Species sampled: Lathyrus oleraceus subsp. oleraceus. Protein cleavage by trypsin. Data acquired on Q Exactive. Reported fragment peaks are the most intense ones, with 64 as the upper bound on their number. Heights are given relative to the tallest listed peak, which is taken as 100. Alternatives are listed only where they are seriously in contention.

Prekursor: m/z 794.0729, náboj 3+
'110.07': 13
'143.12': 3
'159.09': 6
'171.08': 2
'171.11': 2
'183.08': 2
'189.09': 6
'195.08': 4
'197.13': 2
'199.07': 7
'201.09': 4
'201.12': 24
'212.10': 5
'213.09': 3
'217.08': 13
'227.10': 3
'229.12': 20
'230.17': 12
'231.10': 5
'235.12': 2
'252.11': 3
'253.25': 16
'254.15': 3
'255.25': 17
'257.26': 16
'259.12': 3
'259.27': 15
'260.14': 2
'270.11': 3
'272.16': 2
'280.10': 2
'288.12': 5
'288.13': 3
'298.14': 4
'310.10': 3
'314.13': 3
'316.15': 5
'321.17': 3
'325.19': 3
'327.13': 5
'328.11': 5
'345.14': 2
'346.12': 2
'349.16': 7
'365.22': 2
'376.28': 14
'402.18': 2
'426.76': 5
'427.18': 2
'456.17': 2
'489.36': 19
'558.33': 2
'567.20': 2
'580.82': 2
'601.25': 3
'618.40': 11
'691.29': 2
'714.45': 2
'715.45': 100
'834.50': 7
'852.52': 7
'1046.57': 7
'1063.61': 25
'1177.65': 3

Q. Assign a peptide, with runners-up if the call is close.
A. VESEAGLTETWNPNHPELK(tmt)
Estimated confidence: 99%

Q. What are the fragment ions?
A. y1 +K(tmt) (376.28) | y2 +L (489.36) | y3 +E (618.40) | y4 +P (715.45) | y5 +H (852.52) | y5^2+ (426.76) | y7 +PN (1063.61) | y8 +N (1177.65) | b2 +VE (229.12) | b3 +S (316.15) | y5-H2O (834.50) | y7-NH3 (1046.57) | y8-NH3^2+ (580.82) | b3-H2O (298.14) | b4-H2O (427.18) | a2 (201.12) | internal GL-CO (143.12) | internal GL (171.11) | internal EA-H2O (183.08) | internal ES-CO (189.09) | internal ES-H2O (199.07) | internal EA (201.09) | internal NP (212.10) | internal TE-H2O (213.09) | internal ES (217.08) | internal PE (227.10) | internal TE (231.10) | internal HP (235.12) | internal NH (252.11) | internal GLT-H2O (254.15) | internal TW-CO (260.14) | internal SEA-H2O (270.11) | internal GLT (272.16) | internal SEA (288.12) | internal TW (288.13) | internal ESE-H2O (328.11) | internal SEAG (345.14) | internal ESE (346.12) | internal PNH (349.16) | internal TWN (402.18) | H immonium (110.07) | W immonium (159.09) | tag ion (230.17)

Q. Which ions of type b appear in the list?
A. b2 and b3.